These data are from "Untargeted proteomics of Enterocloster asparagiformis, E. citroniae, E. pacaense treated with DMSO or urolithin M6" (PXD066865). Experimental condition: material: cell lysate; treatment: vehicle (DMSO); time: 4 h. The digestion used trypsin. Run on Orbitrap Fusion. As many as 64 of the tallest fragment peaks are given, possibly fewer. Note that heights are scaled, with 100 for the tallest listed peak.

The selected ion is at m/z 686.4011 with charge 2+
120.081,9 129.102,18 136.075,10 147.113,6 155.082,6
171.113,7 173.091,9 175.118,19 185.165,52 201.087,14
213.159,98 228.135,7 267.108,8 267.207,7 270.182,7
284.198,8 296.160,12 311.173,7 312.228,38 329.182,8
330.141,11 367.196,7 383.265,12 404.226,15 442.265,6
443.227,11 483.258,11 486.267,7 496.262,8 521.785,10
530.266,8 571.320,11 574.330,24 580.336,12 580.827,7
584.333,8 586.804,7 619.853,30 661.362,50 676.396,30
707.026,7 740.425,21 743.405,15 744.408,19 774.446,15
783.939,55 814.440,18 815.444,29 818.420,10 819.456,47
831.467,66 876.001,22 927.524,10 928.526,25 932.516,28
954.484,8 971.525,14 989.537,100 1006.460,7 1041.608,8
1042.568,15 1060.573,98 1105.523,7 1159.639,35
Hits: {"VLVAGTGLSGISAAR": "99%"}
PTMs: none
Elemental formula: C59H106N18O19
Error: -0.4 ppm
Share of listed intensity explained: 58%
Backbone bonds with an ion: 10 of 14
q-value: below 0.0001
Protein: UDP-N-acetylmuramoylalanine--D-glutamate ligase (murD, A0AA41FBP1)
Location: 7-21
Residues whose order the peaks leave open: V1-L2, G10-I11, S12-A14
Fragment assignments:
120.081,9[?] 129.102,18[?] 136.075,10[?] 147.113,6[?] 155.082,6[?]
171.113,7[internal VA] 173.091,9[?] 175.118,19[y1] 185.165,52[a2] 201.087,14[?]
213.159,98[b2] 228.135,7[internal VAG] 267.108,8[?] 267.207,7[?] 270.182,7[?]
284.198,8[internal LVA] 296.160,12[?] 311.173,7[?] 312.228,38[b3] 329.182,8[internal VAGT]
330.141,11[?] 367.196,7[?] 383.265,12[b4] 404.226,15[y4] 442.265,6[?]
443.227,11[?] 483.258,11[?] 486.267,7[y11-18^2+] 496.262,8[?] 521.785,10[y12-18^2+]
530.266,8[?] 571.320,11[y13-18^2+] 574.330,24[y6] 580.336,12[?] 580.827,7[?]
584.333,8[?] 586.804,7[?] 619.853,30[?] 661.362,50[y7] 676.396,30[?]
707.026,7[?] 740.425,21[?] 743.405,15[?] 744.408,19[?] 774.446,15[y8]
783.939,55[?] 814.440,18[y9-17] 815.444,29[?] 818.420,10[?] 819.456,47[?]
831.467,66[y9] 876.001,22[?] 927.524,10[?] 928.526,25[?] 932.516,28[y10]
954.484,8[?] 971.525,14[y11-18] 989.537,100[y11] 1006.460,7[?] 1041.608,8[?]
1042.568,15[y12-18] 1060.573,98[y12] 1105.523,7[?] 1159.639,35[y13]
Likely interfering peptide: SNQLLAGPDIVSR, charge 2, m/z 685.38; its peaks: b3 330.141, b4 443.227, y7 743.405, y9 927.524